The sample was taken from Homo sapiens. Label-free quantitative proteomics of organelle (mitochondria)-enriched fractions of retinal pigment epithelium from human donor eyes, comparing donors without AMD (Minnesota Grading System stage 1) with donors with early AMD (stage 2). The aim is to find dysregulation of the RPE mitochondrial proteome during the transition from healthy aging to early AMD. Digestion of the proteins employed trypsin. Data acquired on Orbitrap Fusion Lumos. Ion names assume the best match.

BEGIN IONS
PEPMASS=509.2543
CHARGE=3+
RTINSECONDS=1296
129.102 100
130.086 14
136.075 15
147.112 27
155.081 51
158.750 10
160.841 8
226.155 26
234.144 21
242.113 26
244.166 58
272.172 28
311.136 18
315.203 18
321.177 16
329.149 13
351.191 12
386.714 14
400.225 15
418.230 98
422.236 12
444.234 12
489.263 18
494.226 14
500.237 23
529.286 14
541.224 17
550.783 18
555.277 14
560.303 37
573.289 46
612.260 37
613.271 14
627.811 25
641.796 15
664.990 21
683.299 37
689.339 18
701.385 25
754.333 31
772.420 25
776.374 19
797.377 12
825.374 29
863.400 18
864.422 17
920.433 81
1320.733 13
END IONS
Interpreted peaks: 147.112 y(1), 244.166 y(2), 315.203 y(3), 573.289 y(5), 701.385 y(6), 351.191 y(6)++, 772.420 y(7), 386.714 y(7)++, 422.236 y(8)++, 550.783 y(11)++, 541.224 b(5), 612.260 b(6), 683.299 b(7), 754.333 b(8), 825.374 b(9), 641.796 b(13)++, 129.102 y(1)-H2O, 130.086 y(1)-NH3, 226.155 y(2)-H2O, 555.277 y(5)-H2O, 797.377 a(9), 329.149 DAAA internal
Peptide matches:
  (-18.01)-EGEKDAAAAKEEAPK (0.70)
Neutral mass: 1524.741 Da